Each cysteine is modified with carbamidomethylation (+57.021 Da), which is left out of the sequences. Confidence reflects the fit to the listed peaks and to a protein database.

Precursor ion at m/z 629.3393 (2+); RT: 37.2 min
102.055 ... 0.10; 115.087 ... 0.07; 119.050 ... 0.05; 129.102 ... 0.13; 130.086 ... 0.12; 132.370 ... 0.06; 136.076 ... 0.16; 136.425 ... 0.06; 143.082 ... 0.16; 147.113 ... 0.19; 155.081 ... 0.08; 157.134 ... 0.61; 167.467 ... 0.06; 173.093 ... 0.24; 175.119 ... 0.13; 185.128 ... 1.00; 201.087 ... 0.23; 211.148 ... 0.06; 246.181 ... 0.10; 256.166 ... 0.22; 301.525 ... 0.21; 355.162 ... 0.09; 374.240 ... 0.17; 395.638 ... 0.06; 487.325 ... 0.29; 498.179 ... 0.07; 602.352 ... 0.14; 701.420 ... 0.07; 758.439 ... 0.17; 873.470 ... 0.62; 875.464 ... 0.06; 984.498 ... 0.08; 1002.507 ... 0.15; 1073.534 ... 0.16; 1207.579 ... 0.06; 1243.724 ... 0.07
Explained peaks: 147.11 [y1+] | 246.18 [y2+] | 374.24 [y4+] | 487.33 [y5+] | 602.35 [y6+] | 701.42 [y7+] | 758.44 [y8+] | 873.47 [y9+] | 1002.51 [y10+] | 185.13 [b2+] | 256.17 [b3+] | 129.10 [y1-H2O+] | 130.09 [y1-NH3+] | 984.50 [y10-H2O+] | 157.13 [a2+] | 115.09 [internal AA-CO] | 143.08 [internal AA] | 173.09 [internal AE-CO] | 201.09 [internal AE] | 102.06 [immonium E]
Candidates:
1. LAAEN(deam)GVDLGAVK, very strong
Modifications: deamidation on N5
Molecular formula: C54H92N14O20
Calculated monoisotopic mass: 1256.6612 Da
Explained intensity: 77%
Bond coverage: 10 of 12
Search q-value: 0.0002
Precursor neutral mass: 1256.664 Da

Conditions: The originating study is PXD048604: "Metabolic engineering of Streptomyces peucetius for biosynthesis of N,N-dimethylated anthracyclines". Origin (species): Streptomyces peucetius subsp. caesius. Digestion protease: trypsin. MS/MS on Q Exactive HF, fragmentation by HCD.